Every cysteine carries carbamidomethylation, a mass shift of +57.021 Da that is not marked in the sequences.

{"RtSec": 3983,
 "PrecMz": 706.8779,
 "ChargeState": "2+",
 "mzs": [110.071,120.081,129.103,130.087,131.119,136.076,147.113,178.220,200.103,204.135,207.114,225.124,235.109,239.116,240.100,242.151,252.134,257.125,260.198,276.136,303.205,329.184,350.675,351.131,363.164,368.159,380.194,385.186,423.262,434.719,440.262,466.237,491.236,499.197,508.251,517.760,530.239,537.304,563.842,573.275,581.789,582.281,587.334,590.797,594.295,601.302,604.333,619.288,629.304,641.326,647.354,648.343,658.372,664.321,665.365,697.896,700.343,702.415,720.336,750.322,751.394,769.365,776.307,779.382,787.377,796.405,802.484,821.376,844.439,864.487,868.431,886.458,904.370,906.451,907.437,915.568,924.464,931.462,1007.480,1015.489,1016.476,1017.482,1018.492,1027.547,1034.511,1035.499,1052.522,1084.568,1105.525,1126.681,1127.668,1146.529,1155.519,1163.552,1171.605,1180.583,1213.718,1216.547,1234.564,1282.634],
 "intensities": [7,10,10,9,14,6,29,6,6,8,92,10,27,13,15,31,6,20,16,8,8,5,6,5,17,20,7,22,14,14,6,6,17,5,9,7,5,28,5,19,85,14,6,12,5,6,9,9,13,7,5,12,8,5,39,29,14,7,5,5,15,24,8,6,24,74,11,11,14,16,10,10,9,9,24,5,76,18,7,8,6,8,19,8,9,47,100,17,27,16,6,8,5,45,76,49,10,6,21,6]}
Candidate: LQSGYLFIQTDK
Probability: 0.90
Lower-ranked matches: n/a
Calculated monoisotopic mass: 1411.7347 Da
Precursor mass error: +4.6 ppm
Intensity explained: 14%
Bond coverage: 6 of 11
Protein match: Complement C3 (C3, Q2UVX4)
Species: Bos taurus
Neutral mass: 1411.741 Da
Specificity: one end was not made by the enzyme
Order not shown by the fragments: L1-Q2, L6-F7, I8-D11
Matched peaks: 1171.605 y_10 | 242.151 b_2 | 147.113 y_1 | 1084.568 y_9 | 864.487 y_7 | 225.124 b_2-NH3 | 120.081 immonium F | 129.103 y_1-H2O | 130.087 y_1-NH3 | 604.333 y_5 | 1027.547 y_8 | 641.326 y_11-H2O^2+ | 136.076 immonium Y | 1282.634 y_11-NH3 | 329.184 b_3

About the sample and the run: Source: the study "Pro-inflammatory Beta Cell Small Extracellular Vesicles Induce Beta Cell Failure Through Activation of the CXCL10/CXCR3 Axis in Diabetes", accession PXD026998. Origin (species): Mus musculus. Recorded for this sample: strain: MIN6; material: small extracellular vesicles from beta cells. The protease used was trypsin. Precursors were fragmented using HCD; instrument: Orbitrap Fusion Lumos.